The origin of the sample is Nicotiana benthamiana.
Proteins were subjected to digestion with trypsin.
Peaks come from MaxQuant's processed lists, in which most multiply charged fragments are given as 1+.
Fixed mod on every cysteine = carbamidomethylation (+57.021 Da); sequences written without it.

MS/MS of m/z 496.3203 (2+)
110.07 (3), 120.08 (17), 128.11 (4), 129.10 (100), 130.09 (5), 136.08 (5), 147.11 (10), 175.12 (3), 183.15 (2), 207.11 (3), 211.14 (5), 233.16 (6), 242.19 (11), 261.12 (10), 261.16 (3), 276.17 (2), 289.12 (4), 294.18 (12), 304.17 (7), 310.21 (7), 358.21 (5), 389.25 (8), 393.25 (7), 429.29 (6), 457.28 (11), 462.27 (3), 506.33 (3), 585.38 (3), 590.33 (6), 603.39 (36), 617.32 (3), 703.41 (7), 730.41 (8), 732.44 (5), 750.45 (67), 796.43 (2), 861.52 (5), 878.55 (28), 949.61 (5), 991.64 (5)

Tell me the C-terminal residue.
K (lysine).

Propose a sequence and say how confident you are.
IKFPLVFK 99%

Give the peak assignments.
[(120.08, "immonium F"), (129.10, "y1-18"), (130.09, "y1-17"), (147.11, "y1"), (183.15, "internal-PL-28"), (211.14, "internal-PL"), (242.19, "b2"), (276.17, "y2-18"), (294.18, "y2"), (310.21, "internal-PLV"), (358.21, "internal-FPL"), (389.25, "b3"), (393.25, "y3"), (457.28, "internal-FPLV"), (506.33, "y4"), (603.39, "y5"), (750.45, "y6"), (861.52, "y7-17"), (878.55, "y7")]

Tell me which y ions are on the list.
y1, y2, y3, y4, y5, y6 and y7.

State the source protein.
60S ribosomal protein L18a (LOC104210311, A0A1U7V5H1, Nicotiana sylvestris), residues 149 to 156 (not unique: other genes encoding it, 3).

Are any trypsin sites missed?
Missed after K2; count 1.

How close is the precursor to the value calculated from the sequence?
The theoretical value, m/z 496.3206, yields a relative error of -0.6 ppm.